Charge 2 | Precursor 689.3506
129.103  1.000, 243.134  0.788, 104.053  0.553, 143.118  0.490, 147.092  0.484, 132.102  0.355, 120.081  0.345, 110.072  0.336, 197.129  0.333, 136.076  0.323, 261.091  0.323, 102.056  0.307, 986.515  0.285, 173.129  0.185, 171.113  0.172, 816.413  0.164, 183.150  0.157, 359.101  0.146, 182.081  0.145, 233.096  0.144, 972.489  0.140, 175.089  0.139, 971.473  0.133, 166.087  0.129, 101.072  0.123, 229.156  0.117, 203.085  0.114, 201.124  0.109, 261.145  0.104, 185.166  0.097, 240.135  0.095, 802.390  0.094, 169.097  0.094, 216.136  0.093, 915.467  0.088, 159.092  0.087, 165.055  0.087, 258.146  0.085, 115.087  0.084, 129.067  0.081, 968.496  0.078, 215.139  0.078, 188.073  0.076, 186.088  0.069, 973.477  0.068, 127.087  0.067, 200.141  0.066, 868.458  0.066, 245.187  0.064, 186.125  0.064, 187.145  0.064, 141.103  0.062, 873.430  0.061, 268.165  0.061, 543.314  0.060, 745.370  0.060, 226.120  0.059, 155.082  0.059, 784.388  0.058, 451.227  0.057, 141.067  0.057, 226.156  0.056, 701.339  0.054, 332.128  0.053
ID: GISGEKETLAMEL - 99%
Elemental formula: C58H100N14O22S
Matched intensity: 34%
Bond coverage: 8 of 12
Protein: Putative Outer membrane protein, OmpA/MotB family (NITMOv2_0198, A0A0K2G6R5)
Organism: Nitrospira moscoviensis
Specificity: one end was not made by the enzyme
Peaks accounted for:
- imm(E), 102.056
- imm(M), 104.053
- y1, 132.102
- a2, 143.118
- b2, 171.113
- b3-H2O, 240.135
- y2-H2O, 243.134
- b3, 258.146
- y2, 261.145
- internal AME, 332.128
- b7, 701.339
- b8-H2O, 784.388
- b8, 802.390
- b9, 915.467
- b10-H2O, 968.496
- b10, 986.515

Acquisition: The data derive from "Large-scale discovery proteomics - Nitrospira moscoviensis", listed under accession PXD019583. Sample species: Nitrospira moscoviensis. Experimental condition: strain: M-1; genome: NZ_CP011801.1; material: cells; medium: NOB mineral salts medium with nitrite; setting: membrane bioreactor, steady state; extract: membrane protein fraction (DDM solubilised). Peptides were produced with chymotrypsin as the protease. Source instrument: Q Exactive.